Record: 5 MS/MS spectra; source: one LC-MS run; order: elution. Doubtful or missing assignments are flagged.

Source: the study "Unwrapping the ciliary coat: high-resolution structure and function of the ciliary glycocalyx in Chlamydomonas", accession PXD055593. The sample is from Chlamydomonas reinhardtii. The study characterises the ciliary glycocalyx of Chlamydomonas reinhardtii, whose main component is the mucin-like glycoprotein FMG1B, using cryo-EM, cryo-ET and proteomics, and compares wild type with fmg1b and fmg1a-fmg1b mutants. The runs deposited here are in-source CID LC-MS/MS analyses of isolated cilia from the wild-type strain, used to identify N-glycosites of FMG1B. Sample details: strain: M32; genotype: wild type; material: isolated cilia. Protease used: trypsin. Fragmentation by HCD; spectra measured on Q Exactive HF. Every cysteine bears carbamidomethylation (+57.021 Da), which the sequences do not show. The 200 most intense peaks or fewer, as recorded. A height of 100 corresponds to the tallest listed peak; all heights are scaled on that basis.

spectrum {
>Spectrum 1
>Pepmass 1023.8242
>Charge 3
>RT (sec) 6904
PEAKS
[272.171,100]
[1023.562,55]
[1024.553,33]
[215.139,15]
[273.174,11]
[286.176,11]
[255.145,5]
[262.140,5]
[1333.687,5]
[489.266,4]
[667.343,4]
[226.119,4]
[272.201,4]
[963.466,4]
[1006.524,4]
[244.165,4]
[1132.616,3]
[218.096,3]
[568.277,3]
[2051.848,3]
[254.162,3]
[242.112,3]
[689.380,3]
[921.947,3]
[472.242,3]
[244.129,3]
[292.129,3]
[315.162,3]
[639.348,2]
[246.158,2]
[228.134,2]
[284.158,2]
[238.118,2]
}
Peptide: M[+15.9949]QADNELNGTGSFAPSNMGDPRFKTLPR via the M+2 peak - outside chance; or MQADNELNGTGSFAPSNM[+15.9949]GDPRFKTLPR via the M+2 peak - outside chance
Assignments (top candidate):
ion	m/z
y2	272.17
y2-H2O	254.16
y2-NH3	255.15
int. TL	215.14
int. LN	228.13
int. GSF	292.13
y2 M+1	273.17

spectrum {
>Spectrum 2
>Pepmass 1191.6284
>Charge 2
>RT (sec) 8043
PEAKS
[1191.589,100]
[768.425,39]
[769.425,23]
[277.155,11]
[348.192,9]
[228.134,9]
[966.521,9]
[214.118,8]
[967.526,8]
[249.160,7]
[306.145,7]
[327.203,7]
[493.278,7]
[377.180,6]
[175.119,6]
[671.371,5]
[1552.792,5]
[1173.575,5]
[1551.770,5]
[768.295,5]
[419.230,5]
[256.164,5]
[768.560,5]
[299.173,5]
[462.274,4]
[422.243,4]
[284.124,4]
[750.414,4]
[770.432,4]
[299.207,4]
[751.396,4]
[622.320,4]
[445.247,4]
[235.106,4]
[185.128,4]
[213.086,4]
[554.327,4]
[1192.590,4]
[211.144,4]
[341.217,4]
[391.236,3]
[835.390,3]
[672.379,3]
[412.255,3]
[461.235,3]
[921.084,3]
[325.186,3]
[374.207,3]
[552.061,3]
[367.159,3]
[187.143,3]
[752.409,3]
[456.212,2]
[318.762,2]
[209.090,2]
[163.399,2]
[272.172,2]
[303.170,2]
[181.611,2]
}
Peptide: LYAAALNIPDATAEPTPPLNAEK via the M+2 peak - favoured; or LYAAALN[+0.9840]IPDATAEPTPPLNAEK via the M+1 peak - outside chance
Protein: Cilia- and flagella-associated protein 46 (CFAP46, A8ICS9)
Assignments (top candidate):
ion	m/z
y4	461.24
y6	671.37
y7	768.43
y9	966.52
b2	277.16
b3	348.19
b4	419.23
y7-H2O	750.41
y7-NH3	751.40
a2	249.16
a4	391.24
int. AAA	214.12
int. AAL	256.16
int. PDA	284.12
int. ALN	299.17
int. YAA	306.15
int. NIP	325.19
int. AAAL	327.20
int. LNI	341.22
int. YAAA	377.18
int. ALNI	412.26
int. PPLN	422.24
int. PDATA	456.21
int. PPLNA	493.28
int. PPLNAE	622.32
y6 M+1	672.38
y7 M+1	769.43
y7 M+2	770.43
y9 M+1	967.53

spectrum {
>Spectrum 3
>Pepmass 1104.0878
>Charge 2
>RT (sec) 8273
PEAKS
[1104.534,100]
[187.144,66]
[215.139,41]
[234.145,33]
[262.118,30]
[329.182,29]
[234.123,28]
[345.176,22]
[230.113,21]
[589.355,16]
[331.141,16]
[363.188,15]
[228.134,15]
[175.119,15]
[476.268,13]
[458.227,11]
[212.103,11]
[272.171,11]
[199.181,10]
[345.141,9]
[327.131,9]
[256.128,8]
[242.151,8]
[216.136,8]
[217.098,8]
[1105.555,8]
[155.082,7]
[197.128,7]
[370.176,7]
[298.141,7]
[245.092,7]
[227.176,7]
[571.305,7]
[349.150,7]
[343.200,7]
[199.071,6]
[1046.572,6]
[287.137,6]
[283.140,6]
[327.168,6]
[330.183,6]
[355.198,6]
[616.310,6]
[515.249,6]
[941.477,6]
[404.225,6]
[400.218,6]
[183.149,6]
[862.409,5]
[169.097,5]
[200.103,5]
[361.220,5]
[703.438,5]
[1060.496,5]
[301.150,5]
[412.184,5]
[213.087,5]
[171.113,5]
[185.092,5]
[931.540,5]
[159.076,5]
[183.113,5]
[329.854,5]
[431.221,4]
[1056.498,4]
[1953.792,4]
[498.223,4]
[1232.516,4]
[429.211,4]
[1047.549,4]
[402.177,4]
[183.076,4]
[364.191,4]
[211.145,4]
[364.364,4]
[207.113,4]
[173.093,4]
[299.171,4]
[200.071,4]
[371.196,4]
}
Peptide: TINFSAQTQAVDTQLLIESK - probable
Modified residues: none; Protein: AAA+ ATPase domain-containing protein (CHLRE_14g627576v5, A0A2K3CYE9)
Assignments:
ion	m/z
y2	234.15
y3	363.19
y4	476.27
y5	589.36
y8	931.54
y9	1046.57
b2	215.14
b3	329.18
y2-H2O	216.14
y3-H2O	345.18
b2-H2O	197.13
b6-H2O	616.31
a2	187.14
int. AQT-H2O	283.14
int. SAQ	287.14
int. QAV	299.17
int. AQT	301.15
int. DTQ-H2O	327.13
int. NFS-H2O	331.14
int. TQL	343.20
int. DTQ	345.14
int. NFS	349.15
int. TQAV	400.22
int. AQTQ	429.21
int. DTQL	458.23
b3 M+1	330.18
y3 M+1	364.19

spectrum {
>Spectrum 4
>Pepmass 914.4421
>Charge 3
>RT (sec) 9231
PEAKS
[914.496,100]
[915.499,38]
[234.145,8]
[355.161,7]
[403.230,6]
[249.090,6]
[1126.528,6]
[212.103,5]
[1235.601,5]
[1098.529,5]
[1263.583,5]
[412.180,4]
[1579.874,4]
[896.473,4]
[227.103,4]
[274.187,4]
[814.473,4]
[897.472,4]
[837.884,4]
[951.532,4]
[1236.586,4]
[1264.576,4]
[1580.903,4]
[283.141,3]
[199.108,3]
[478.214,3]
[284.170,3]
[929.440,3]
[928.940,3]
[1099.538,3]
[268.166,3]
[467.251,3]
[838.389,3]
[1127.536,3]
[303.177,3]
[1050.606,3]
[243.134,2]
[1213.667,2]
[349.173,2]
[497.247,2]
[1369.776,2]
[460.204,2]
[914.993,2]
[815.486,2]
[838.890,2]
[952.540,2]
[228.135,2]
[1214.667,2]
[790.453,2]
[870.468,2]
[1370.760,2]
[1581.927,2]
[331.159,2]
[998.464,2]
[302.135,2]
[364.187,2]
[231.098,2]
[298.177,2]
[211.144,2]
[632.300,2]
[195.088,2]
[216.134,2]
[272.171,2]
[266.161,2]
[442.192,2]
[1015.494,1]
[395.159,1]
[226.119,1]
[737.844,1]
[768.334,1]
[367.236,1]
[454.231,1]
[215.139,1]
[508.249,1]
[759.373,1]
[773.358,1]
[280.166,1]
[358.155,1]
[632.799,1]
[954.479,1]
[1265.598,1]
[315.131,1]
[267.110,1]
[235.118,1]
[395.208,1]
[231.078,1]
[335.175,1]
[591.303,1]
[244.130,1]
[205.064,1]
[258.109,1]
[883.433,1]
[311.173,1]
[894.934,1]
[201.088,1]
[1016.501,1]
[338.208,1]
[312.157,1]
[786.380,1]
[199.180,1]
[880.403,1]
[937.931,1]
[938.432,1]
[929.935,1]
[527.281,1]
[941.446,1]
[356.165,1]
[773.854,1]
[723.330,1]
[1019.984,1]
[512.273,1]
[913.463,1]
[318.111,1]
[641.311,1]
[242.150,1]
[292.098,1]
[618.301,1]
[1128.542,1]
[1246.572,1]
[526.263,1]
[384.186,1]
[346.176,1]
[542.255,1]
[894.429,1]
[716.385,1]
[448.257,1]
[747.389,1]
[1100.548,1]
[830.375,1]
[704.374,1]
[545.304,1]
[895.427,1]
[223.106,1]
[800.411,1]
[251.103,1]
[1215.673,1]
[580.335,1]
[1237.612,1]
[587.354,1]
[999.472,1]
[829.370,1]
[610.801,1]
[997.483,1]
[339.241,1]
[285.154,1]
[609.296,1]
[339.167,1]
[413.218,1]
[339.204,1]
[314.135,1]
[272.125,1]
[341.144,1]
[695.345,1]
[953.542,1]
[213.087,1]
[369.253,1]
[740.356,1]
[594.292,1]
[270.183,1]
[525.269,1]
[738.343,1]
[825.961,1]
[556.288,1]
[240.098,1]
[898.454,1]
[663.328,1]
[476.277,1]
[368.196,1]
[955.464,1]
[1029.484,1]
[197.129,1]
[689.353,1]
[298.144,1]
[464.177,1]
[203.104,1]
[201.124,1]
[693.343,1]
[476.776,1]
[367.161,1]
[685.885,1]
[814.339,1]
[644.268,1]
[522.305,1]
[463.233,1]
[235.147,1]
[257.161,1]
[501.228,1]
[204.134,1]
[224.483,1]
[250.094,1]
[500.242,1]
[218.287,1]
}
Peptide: PAGDRPEAFGQHPNAEISYLIEDSK - secure
Modified residues: none; Protein: Dynein-1-beta heavy chain, flagellar inner arm I1 complex (DHC10, Q9MBF8)
Assignments:
ion	m/z
y2	234.15
y3	349.17
y4	478.21
y5	591.30
y6	704.37
y8	954.48
b3	226.12
b4	341.14
b5	497.25
b6	594.29
b9	941.45
b10	998.46
b11	1126.53
b12	1263.58
b12++	632.30
b14++	737.84
b15++	773.36
b16++	837.88
b17++	894.43
b18++	937.93
y2-H2O	216.13
y3-H2O	331.16
y4-H2O	460.20
y4-NH3++	231.10
b12-NH3	1246.57
b16-NH3++	829.37
b18-H2O++	928.94
a11	1098.53
int. PNA	283.14
int. NAE	315.13
int. ISY-H2O	346.18
int. ISY	364.19
int. PNAE	412.18
int. PNAEI	525.27
y2 M+1	235.15
b12++ M+1	632.80
b14++ M+1	738.34
b15++ M+1	773.85
b16++ M+1	838.39
b16++ M+2	838.89
b17++ M+1	894.93
b18-H2O++ M+1	929.44
b18-H2O++ M+2	929.94
b18++ M+1	938.43
b10 M+1	999.47
a11 M+1	1099.54
a11 M+2	1100.55
b11 M+1	1127.54
b11 M+2	1128.54
b12 M+1	1264.58

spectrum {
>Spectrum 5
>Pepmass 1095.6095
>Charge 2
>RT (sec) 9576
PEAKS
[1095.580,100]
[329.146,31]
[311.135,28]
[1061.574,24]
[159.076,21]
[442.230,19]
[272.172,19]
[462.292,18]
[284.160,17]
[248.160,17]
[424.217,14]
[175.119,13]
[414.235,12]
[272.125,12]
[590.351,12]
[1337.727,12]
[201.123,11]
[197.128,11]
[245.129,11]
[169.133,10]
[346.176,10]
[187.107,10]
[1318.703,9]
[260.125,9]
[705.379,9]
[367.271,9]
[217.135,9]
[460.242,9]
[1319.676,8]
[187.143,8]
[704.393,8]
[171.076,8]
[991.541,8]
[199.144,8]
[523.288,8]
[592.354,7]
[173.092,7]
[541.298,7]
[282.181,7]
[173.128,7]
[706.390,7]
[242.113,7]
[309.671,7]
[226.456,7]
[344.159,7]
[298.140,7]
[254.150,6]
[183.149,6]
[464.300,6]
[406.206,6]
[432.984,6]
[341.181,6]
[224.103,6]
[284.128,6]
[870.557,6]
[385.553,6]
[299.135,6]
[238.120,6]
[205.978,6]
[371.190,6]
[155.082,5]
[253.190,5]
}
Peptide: SATS[-18.0106]IVVTLPFTSTVNGATLTK - outside chance; or SAT[-18.0106]SIVVTLPFTSTVNGATLTK - outside chance
Assignments (top candidate):
ion	m/z
y2	248.16
y4	462.29
y6	590.35
y7	704.39
y10	991.54
b2	159.08
b3	260.13
b4	329.15
b5	442.23
b6	541.30
y13-H2O	1318.70
y13-NH3	1319.68
b3-H2O	242.11
b4-H2O	311.14
b5-H2O	424.22
b6-H2O	523.29
a5	414.24
int. S[-18.0106]IV	282.18
int. TS[-18.0106]I	284.16
int. NGAT	344.16
int. PFT	346.18